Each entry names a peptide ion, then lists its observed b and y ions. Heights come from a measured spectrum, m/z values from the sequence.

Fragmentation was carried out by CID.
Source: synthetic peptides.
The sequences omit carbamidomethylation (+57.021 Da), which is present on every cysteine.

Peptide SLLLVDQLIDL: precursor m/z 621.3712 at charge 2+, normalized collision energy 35
201.12 = 3 <b2>
247.13 = 12 <y2>
314.21 = 3 <b3>
360.21 = 5 <y3>
427.29 = 9 <b4>
473.30 = 16 <y4>
526.36 = 89 <b5>
601.36 = 4 <y5>
641.39 = 2 <b6>
716.38 = 100 <y6>
769.45 = 5 <b7>
815.45 = 5 <y7>
882.53 = 4 <b8>
928.53 = 3 <y8>
995.61 = 29 <b9>
1041.62 = 1 <y9>
1110.64 = 7 <b10>
1154.70 = 1 <y10>

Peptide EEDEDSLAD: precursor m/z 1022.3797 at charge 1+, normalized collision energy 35
318.17 = 1 <y3>
374.12 = 3 <b3>
405.20 = 1 <y4>
503.16 = 3 <b4>
520.22 = 1 <y5>
618.19 = 11 <b5>
649.27 = 2 <y6>
705.22 = 6 <b6>
764.29 = 7 <y7>
818.31 = 71 <b7>
889.34 = 100 <b8>

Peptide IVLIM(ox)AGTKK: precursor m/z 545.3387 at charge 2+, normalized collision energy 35
213.16 = 30 <b2>
252.66 = 1 <y5(2+)>
275.21 = 2 <y2>
326.18 = 20 <y6(2+)>
326.24 = 20 <b3>
376.26 = 3 <y3>
382.72 = 4 <y7(2+)>
433.28 = 6 <y4>
439.26 = 100 <y8(2+)>
439.33 = 100 <b4>
472.29 = 1 <b9(2+)>
488.80 = 35 <y9(2+)>
504.31 = 16 <y5>
586.36 = 3 <b5>
651.35 = 35 <y6>
657.40 = 2 <b6>
714.42 = 2 <b7>
764.43 = 41 <y7>
815.47 = 3 <b8>
877.52 = 88 <y8>
943.56 = 4 <b9>
976.59 = 3 <y9>

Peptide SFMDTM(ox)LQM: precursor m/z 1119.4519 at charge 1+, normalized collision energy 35
366.15 = 1 <b3>
391.20 = 1 <y3>
481.18 = 3 <b4>
538.24 = 8 <y4>
582.22 = 5 <b5>
639.28 = 6 <y5>
729.26 = 28 <b6>
754.31 = 6 <y6>
842.34 = 76 <b7>
885.35 = 15 <y7>
970.40 = 100 <b8>
1032.42 = 1 <y8>

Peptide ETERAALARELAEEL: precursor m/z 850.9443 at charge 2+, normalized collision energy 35
261.14 = 1 <y2>
360.14 = 1 <b3>
390.19 = 1 <y3>
430.23 = 1 <y7(2+)>
461.22 = 1 <y4>
499.77 = 3 <b9(2+)>
516.24 = 3 <b4>
522.29 = 1 <y9(2+)>
564.29 = 5 <b10(2+)>
574.31 = 1 <y5>
587.28 = 2 <b5>
593.33 = 1 <y11(2+)>
620.84 = 2 <b11(2+)>
656.35 = 5 <b12(2+)>
658.32 = 2 <b6>
671.38 = 19 <y12(2+)>
703.35 = 2 <y6>
720.88 = 28 <b13(2+)>
735.90 = 3 <y13(2+)>
771.40 = 10 <b7>
785.40 = 45 <b14(2+)>
786.42 = 43 <y14(2+)>
842.44 = 100 <b8>
859.45 = 2 <y7>
930.49 = 6 <y8>
998.54 = 1 <b9>
1043.57 = 3 <y9>
1114.61 = 4 <y10>
1127.58 = 1 <b10>
1185.65 = 9 <y11>
1240.66 = 1 <b11>
1311.70 = 1 <b12>
1440.74 = 1 <b13>
1470.79 = 1 <y13>
1571.84 = 1 <y14>

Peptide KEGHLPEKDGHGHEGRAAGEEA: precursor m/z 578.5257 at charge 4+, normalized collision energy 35
219.10 = 1 <y2>
221.46 = 1 <b6(3+)>
258.14 = 1 <b2>
264.47 = 1 <b7(3+)>
283.16 = 1 <b5(2+)>
307.17 = 1 <b8(3+)>
315.17 = 1 <b3>
331.68 = 1 <b6(2+)>
348.14 = 1 <y3>
352.17 = 1 <y7(2+)>
361.83 = 1 <y11(3+)>
364.52 = 1 <b10(3+)>
396.21 = 1 <b7(2+)>
405.16 = 1 <y4>
407.52 = 1 <y12(3+)>
410.21 = 1 <b11(3+)>
429.21 = 1 <b12(3+)>
445.20 = 1 <y9(2+)>
452.23 = 12 <b4>
460.25 = 7 <b8(2+)>
474.90 = 12 <b13(3+)>
476.20 = 1 <y5>
507.57 = 2 <y15(3+)>
513.73 = 8 <y10(2+)>
517.77 = 18 <b9(2+)>
517.91 = 18 <b14(3+)>
536.92 = 2 <b15(3+)>
542.24 = 7 <y11(2+)>
546.28 = 2 <b10(2+)>
547.24 = 8 <y6>
550.58 = 7 <y16(3+)>
565.31 = 26 <b5>
582.93 = 2 <y17(3+)>
588.96 = 1 <b16(3+)>
610.77 = 1 <y12(2+)>
612.63 = 4 <b17(3+)>
614.81 = 7 <b11(2+)>
620.63 = 10 <y18(3+)>
636.31 = 9 <b18(3+)>
639.28 = 17 <y13(2+)>
643.32 = 4 <b12(2+)>
655.32 = 6 <b19(3+)>
666.31 = 3 <y19(3+)>
685.32 = 19 <y20(3+)>
696.80 = 8 <y14(2+)>
698.34 = 52 <b20(3+)>
703.34 = 2 <y7>
711.85 = 2 <b13(2+)>
728.33 = 50 <y21(3+)>
741.35 = 100 <b21(3+)>
760.36 = 13 <y8>
760.85 = 13 <y15(2+)>
776.37 = 1 <b14(2+)>
791.40 = 2 <b7>
825.37 = 4 <y16(2+)>
873.89 = 28 <y17(2+)>
889.40 = 10 <y9>
918.45 = 1 <b17(2+)>
919.50 = 1 <b8>
930.44 = 2 <y18(2+)>
953.97 = 1 <b18(2+)>
1026.46 = 1 <y10>
1027.48 = 5 <y20(2+)>
1034.53 = 1 <b9>
1083.48 = 1 <y11>
1091.55 = 1 <b10>
1228.61 = 1 <b11>
1277.56 = 1 <y13>
1285.63 = 1 <b12>